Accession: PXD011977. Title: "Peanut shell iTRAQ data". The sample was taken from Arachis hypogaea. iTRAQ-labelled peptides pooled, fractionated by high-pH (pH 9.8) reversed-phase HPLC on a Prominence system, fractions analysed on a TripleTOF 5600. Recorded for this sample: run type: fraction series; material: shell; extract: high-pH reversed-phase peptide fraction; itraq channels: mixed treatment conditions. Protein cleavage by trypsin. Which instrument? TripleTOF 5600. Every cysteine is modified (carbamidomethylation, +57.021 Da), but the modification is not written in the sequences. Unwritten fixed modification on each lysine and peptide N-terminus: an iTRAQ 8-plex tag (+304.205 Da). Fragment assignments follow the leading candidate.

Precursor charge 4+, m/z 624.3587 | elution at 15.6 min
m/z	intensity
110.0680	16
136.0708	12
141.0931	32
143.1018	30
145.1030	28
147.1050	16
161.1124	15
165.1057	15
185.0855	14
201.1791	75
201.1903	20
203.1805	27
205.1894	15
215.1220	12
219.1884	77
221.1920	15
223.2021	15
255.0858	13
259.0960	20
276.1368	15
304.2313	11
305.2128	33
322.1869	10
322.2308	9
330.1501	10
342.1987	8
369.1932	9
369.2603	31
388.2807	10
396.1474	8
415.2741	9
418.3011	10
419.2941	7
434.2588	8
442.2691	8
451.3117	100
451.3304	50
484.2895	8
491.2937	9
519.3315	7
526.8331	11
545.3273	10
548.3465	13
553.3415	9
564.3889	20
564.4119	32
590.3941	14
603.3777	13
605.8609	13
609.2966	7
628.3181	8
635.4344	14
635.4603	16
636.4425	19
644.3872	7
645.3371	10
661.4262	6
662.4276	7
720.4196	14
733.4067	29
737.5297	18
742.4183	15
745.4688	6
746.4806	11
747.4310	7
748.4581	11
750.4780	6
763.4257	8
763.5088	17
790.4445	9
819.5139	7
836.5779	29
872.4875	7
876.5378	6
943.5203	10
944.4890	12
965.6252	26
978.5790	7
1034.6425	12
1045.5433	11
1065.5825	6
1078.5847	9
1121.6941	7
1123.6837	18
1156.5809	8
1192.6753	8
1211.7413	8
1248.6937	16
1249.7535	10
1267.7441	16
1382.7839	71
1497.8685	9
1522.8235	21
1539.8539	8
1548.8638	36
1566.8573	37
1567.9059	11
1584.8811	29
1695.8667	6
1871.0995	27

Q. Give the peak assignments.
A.
ion	m/z
y1 +K	451.3117
y2 +L	564.4119
y3 +A	635.4344
y4 +Q	763.5088
b1 2+ +K	369.2603
b2 +V	836.5779
b3 +E	965.6252
b4 2+ +S	526.8331
b5 +A	1123.6837
b6 2+ +S	605.8609
b7 +G	1267.7441
b8 +D	1382.7839
b9 2+ +T	742.4183
b10 +T	1584.8811
y4-NH3	746.4806
b4-H2O	1034.6425
b5-H2O 2+	553.3415
b7-H2O	1249.7535
b9-H2O 2+	733.4067
b10-H2O	1566.8573
cleaved tag	305.2128

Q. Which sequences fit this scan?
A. KVESASGDTTFQALK
Chance of being right: 99%

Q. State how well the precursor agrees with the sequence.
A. The expected m/z is 624.3624, making the error -6.0 ppm.

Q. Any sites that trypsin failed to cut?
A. The enzyme failed to cut after K1, giving a count of 1.

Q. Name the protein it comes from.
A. Chaperone protein ClpB1 (Ahy_A01g000191, A0A445EJN5), residues 151 to 165; it is shared, with other genes numbering 1.